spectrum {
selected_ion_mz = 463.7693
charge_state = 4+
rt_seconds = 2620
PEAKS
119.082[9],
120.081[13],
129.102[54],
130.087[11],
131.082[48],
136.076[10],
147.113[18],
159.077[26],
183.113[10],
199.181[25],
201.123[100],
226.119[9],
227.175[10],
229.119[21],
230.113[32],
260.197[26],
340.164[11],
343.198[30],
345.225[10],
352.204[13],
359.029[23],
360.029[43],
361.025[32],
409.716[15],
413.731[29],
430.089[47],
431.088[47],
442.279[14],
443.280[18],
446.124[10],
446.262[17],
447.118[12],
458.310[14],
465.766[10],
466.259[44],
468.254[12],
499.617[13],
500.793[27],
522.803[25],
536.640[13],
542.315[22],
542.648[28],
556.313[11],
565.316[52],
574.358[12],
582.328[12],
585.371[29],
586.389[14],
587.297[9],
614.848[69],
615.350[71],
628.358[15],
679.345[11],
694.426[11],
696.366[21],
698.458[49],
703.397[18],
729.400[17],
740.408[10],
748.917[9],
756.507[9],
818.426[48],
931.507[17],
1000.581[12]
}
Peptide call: DLKPQNLLINEKGELK (almost certain, 99%)
Calculated monoisotopic mass: 1851.0466 Da | Precursor error: +0.8 ppm | Protein: Cyclin-dependent kinase 17 (CDK17, Q00537) | Residues: 313-328 | Taxon: Homo sapiens
Fragment assignments:
y1: 147.11
y2: 260.20
y4: 446.26
y5: 574.36
y6: 703.40
y6(2+): 352.20
y8(2+): 465.77
b2: 229.12
b5: 582.33
b6: 696.37
y1-H2O: 129.10
y1-NH3: 130.09
y6-H2O(2+): 343.20
b6-NH3: 679.35
a2: 201.12
int(PQN): 340.16
int(KPQN): 468.25

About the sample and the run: The biological material was derived from Homo sapiens. Protease for the digest: trypsin. Acquired with HCD fragmentation.